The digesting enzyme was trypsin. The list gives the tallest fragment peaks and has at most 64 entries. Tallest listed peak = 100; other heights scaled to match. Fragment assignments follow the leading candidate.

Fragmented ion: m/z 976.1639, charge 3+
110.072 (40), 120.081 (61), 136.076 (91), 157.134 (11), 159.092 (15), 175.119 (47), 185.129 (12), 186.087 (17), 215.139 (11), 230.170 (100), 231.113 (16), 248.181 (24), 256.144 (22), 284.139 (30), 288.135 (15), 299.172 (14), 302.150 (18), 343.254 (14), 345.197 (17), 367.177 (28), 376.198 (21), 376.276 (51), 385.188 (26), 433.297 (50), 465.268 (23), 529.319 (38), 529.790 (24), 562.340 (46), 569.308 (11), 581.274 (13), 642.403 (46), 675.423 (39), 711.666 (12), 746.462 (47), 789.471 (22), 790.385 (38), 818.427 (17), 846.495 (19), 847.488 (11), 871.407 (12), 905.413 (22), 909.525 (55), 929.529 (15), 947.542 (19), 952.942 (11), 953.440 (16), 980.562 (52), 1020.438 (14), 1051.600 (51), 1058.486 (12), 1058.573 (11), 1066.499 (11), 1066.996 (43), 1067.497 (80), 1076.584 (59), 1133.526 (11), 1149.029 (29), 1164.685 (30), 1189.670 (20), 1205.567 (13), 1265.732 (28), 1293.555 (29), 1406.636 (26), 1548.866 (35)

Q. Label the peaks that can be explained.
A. 110.07 is imm(H), 120.08 is imm(F), 136.08 is imm(Y), 175.12 is y1, 230.17 is intact tag, 343.25 is b1, 529.32 is b3, 642.40 is b4, 789.47 is b5, 790.39 is y6, 846.50 is b6, 905.41 is y7, 929.53 is b7-H2O, 947.54 is b7, 1020.44 is y8, 1058.57 is b8-H2O, 1076.58 is b8, 1133.53 is y9, 1189.67 is b9, 1293.56 is y10, 1406.64 is y11

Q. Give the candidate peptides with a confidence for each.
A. (+229.16)-LADLFGTELMTVIC(+57.02)LDDYHSLDR
Confidence: 0.90

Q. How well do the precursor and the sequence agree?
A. The calculated m/z comes out at 976.1558, for an error of +8.3 ppm.